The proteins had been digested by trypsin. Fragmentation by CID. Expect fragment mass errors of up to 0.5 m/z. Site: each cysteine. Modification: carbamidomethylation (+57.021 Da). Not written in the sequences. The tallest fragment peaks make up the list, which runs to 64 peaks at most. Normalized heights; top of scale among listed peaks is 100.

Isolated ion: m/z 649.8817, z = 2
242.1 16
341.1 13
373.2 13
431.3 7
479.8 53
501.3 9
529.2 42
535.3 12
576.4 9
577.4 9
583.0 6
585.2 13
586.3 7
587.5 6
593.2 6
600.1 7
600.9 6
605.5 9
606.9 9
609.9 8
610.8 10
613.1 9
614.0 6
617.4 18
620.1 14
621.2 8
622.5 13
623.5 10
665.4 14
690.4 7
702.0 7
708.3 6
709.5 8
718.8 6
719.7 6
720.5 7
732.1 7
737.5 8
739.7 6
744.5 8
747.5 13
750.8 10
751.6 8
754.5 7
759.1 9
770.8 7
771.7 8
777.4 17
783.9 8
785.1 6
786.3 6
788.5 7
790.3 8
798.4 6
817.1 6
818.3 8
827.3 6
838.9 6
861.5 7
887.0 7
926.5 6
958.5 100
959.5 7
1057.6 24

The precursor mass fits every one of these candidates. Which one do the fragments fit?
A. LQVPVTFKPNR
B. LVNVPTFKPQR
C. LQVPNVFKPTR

C - LQVPNVFKPTR. Counting the matched b and y ions gives 10 for A, 2 for B and 14 for C.

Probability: 99%
Annotation: 373.2 = y3; 501.3 = y4; 747.5 = y6; 861.5 = y7; 431.3 = y7^2; 958.5 = y8; 479.8 = y8^2; 1057.6 = y9; 529.2 = y9^2; 242.1 = b2; 341.1 = b3; 798.4 = b7; 926.5 = b8; 535.3 = b5-NH3; 959.5 = y8 M+1